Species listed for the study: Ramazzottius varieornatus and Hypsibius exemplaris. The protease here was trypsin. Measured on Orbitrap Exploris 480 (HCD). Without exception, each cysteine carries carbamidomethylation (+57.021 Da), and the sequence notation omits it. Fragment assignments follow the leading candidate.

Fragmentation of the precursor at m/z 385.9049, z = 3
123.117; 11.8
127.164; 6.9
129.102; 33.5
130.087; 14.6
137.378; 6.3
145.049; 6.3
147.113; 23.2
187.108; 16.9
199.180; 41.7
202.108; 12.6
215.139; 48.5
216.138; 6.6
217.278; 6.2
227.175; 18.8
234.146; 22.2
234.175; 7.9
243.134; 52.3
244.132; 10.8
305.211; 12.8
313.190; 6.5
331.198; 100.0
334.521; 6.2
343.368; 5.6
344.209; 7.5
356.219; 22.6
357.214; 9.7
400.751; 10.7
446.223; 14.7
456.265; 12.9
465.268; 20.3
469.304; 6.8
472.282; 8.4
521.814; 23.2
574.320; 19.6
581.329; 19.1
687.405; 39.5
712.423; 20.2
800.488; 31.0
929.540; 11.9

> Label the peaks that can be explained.
147.113: y1, 234.146: y2, 331.198: y3, 446.223: y4, 574.320: y5, 687.405: y6, 344.209: y6++, 800.488: y7, 400.751: y7++, 929.540: y8, 465.268: y8++, 521.814: y9++, 227.175: b2, 356.219: b3, 469.304: b4, 129.102: y1-H2O, 130.087: y1-NH3, 216.138: y2-H2O, 313.190: y3-H2O, 456.265: y8-H2O++, 199.180: a2, 215.139: internal LE-CO, 243.134: internal LE, 244.132: internal KD, 357.214: internal LKD

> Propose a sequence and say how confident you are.
ILEILKDPSK
Confidence in the match: confident, 99%

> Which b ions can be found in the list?
b2, b3 and b4.

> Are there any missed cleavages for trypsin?
1, located after K6.

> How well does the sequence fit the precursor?
The calculated value is m/z 385.9043, and the resulting error is +1.6 ppm.

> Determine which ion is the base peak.
m/z 331.198 is y3: the last 3 residues (PSK), charge 1+.